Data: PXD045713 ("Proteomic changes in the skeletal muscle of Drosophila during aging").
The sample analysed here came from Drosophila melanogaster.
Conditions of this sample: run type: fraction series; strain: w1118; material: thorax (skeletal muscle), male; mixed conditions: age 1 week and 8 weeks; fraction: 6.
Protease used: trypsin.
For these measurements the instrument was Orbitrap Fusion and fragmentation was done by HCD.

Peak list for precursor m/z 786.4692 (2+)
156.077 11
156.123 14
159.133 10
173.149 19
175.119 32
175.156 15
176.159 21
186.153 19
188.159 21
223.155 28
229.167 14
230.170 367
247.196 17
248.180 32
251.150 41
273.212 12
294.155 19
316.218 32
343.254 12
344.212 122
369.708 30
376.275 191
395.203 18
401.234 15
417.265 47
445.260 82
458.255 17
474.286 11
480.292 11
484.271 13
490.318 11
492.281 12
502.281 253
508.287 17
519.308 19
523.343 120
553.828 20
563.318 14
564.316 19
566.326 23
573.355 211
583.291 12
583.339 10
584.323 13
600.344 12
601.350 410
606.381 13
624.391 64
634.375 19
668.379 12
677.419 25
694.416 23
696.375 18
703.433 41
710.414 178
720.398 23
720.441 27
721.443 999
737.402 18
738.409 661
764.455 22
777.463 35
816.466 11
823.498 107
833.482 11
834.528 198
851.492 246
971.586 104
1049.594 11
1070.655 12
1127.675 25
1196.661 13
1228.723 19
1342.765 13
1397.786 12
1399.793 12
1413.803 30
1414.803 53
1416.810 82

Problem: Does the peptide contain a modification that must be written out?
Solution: Yes, record a TMT 6/10/11-plex tag on the N-terminus and a TMT 6/10/11-plex tag on K10.

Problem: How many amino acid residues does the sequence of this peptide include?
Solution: A total of 10 residues.

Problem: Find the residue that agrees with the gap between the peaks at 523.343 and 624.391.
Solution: The match is threonine (T): gap 101.048, residue mass 101.048.

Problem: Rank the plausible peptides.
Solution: (tmt)-NTGVHLPTFK(tmt)
Estimated confidence: 99%

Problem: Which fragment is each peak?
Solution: y1 376.28 | y2 523.34 | y3 624.39 | y4 721.44 | y5 834.53 | y6 971.59 | y7 1070.66 | y8 1127.68 | y9 1228.72 | b1 344.21 | b2 445.26 | b3 502.28 | b4 601.35 | b5 738.41 | b5 2+ 369.71 | b6 851.49 | b8 1049.59 | b9 1196.66 | y3-H2O 606.38 | y4-H2O 703.43 | b3-H2O 484.27 | b4-H2O 583.34 | b4-NH3 584.32 | b5-H2O 720.40 | b6-H2O 833.48 | a1 316.22 | a2 417.27 | a3 474.29 | a4 573.36 | a5 710.41 | a6 823.50 | parent-H2O 2+ 777.46 | internal HL-CO 223.16 | internal HL 251.15 | internal GVH 294.16 | internal TGVH 395.20 | tag ion 230.17

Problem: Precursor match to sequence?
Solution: The mass error is +0.1 ppm, as the calculated m/z is 786.4691.

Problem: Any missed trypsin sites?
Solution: No missed sites.

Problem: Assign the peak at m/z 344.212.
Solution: The annotation at m/z 344.212 is b1, which stands for the first residue (N), charge 1+.

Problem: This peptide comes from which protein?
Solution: Filamin-A (cher, Q9VEN1), residues 2109 to 2118; it is shared, with other genes numbering 2.